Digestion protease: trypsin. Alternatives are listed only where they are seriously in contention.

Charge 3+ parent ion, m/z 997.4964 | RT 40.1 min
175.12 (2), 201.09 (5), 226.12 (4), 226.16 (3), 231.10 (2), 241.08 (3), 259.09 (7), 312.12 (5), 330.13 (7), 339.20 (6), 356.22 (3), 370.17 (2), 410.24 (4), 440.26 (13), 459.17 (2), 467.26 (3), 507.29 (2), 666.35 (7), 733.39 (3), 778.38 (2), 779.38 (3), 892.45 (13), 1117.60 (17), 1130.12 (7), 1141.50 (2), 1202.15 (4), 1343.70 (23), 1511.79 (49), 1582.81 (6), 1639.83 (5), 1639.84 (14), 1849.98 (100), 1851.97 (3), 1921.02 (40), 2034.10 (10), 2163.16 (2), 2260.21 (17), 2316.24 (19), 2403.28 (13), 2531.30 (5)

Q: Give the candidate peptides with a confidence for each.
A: EEAEESGPQLAPLGAPAPEPKPEPEPPAR
Estimated confidence: confident
Alternatives: none found

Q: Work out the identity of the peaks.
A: y18 = 1849.98 | y14 = 1511.79 | y19 = 1921.02 | y12 = 1343.70 | y23 = 2316.24 | y10 = 1117.60 | y16 = 1639.84 | y8 = 892.45 | y24 = 2403.28 | y4 = 440.26 | y20 = 2034.10 | b3 = 330.13 | y6 = 666.35 | y22++ = 1130.12 | b2 = 259.09 | int(PQL) = 339.20 | y15 = 1582.81 | int(EA) = 201.09 | b3-H2O = 312.12 | int(PQLA) = 410.24 | int(PQ) = 226.12 | int(PK) = 226.16 | b2-H2O = 241.08 | y1 = 175.12 | b11 = 1141.50 | b4 = 459.17 | int(SGPQ) = 370.17 | y7-NH3 = 778.38 | a2 = 231.10

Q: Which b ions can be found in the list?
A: b2, b3, b4 and b11.

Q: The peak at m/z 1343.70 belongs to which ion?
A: m/z 1343.70 = y12; the last 12 residues (PEPKPEPEPPAR), charge 1+.

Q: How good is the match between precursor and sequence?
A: Computed m/z 997.4962, giving +0.2 ppm error.